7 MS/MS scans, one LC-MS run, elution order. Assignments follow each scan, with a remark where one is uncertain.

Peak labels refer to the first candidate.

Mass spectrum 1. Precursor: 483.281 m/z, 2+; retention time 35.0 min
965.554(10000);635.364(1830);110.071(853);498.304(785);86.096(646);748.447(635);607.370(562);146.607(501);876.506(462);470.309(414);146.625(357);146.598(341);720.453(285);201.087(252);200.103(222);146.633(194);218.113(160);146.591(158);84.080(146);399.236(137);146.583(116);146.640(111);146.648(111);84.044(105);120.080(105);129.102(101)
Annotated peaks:
218.113 → y2
399.236 → b3
498.304 → b4
635.364 → b5
748.447 → b6
876.506 → b7
200.103 → y2-H2O
201.087 → y2-NH3
470.309 → a4
607.370 → a5
720.453 → a6
965.554 → precursor
84.044 → immonium E-H2O
86.096 → immonium L/I
110.071 → immonium H
Rank 1: REIVHIQA (confidence 45%); or REIVHLQA (confidence 45%)
Leucine and isoleucine cannot be told apart here.

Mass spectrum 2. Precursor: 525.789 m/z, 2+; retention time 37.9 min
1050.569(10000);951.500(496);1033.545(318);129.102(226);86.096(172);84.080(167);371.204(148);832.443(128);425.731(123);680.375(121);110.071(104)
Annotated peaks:
680.375 → y6
371.204 → b3
832.443 → b7
1050.569 → precursor
Rank 1: RVDFSARTV (confidence 90%)

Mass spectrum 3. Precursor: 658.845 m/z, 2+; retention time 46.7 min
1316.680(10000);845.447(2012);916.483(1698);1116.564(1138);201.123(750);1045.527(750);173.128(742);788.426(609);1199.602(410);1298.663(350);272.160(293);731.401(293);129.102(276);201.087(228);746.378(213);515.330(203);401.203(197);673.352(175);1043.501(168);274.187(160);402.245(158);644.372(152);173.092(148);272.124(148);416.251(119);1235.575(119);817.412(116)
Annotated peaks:
274.187 → y2
402.245 → y3
515.330 → y4
644.372 → y5
731.401 → y6
788.426 → y7
845.447 → y8
916.483 → y9
1045.527 → y10
1116.564 → y11
201.123 → b2
272.160 → b3
401.203 → b4
1043.501 → b11
1199.602 → b12
173.128 → a2
1316.680 → precursor
173.092 → int AE-CO
201.087 → int AE
272.124 → int AEA
Rank 1: SLAEAGGSEIQRV (confidence 99%)

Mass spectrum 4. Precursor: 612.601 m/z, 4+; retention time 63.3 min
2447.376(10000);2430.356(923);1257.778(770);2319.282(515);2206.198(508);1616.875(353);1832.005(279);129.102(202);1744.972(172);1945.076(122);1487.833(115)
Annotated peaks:
1257.778 → y10
1487.833 → y12
1616.875 → y13
1744.972 → y14
1832.005 → y15
1945.076 → y16
2206.198 → y18
2319.282 → y19
2447.376 → precursor
Rank 1: KLFNLSKEDDVRQYVVRKPL (confidence 90%)

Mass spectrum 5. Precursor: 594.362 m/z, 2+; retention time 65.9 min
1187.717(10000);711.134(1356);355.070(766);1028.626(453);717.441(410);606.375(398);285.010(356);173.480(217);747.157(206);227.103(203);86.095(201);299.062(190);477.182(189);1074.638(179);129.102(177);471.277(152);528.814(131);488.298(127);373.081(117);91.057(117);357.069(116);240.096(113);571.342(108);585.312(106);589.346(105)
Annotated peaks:
471.277 → y4
488.298 → b4
589.346 → b5
717.441 → b6
528.814 → b9 2+
1187.717 → precursor
86.095 → immonium L/I
Rank 1: RLFATKPELL (confidence 90%)

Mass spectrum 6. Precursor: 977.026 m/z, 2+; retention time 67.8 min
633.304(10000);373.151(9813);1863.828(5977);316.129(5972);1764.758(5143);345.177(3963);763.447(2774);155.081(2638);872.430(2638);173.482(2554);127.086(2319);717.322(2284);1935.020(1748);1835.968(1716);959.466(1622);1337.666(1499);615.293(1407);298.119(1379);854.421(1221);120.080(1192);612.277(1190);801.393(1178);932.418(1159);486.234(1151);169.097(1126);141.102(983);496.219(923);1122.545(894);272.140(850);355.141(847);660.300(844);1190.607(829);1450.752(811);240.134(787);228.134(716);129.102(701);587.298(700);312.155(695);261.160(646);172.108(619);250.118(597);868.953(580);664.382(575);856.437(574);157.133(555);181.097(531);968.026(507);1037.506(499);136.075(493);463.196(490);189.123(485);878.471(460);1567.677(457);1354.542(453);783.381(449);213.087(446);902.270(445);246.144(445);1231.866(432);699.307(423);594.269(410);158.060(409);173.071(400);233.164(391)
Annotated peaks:
664.382 → y5
763.447 → y6
878.471 → y7
1122.545 → y9
1337.666 → y11
1450.752 → y12
856.437 → y14 2+
1190.607 → b10
868.953 → b14 2+
1835.968 → b15
587.298 → b10-NH3 2+
968.026 → precursor-H2O 2+
120.080 → immonium F
136.075 → immonium Y
Rank 1: KLFNLSKEDDVRQYVV (confidence 90%)

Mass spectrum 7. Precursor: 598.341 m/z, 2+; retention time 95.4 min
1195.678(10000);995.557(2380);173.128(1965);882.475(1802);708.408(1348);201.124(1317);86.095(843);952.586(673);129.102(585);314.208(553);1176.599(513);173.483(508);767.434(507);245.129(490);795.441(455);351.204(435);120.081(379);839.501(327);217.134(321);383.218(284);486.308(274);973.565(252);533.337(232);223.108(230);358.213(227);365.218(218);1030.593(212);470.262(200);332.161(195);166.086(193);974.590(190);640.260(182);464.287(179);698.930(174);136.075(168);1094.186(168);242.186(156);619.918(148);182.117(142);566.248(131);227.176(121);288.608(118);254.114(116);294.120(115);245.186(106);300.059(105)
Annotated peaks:
166.086 → y1
223.108 → y2
351.204 → y3
464.287 → y4
708.408 → y6
795.441 → y7
882.475 → y8
995.557 → y9
201.124 → b2
314.208 → b3
973.565 → b9
1030.593 → b10
470.262 → b5-H2O
173.128 → a2
1195.678 → precursor
217.134 → int PF-CO
227.176 → int LL
242.186 → int LK
245.129 → int PF
332.161 → int SPF
358.213 → int PFL
486.308 → int PFLK
86.095 → immonium L/I
120.081 → immonium F
Rank 1: SLLSSPFLKGF (confidence 99%)

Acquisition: This one is from Homo sapiens. Conditions of this sample: run type: fraction series; strain: SK-N-MC expressing HLA-A*02:01; material: cells; health: Ewing sarcoma; treatment: untreated; extract: HLA class I peptides (bb7.2 immunoprecipitation); fraction: 5. Keep in mind that nobody digested this sample with a protease before measuring it. Instrument: Orbitrap Fusion.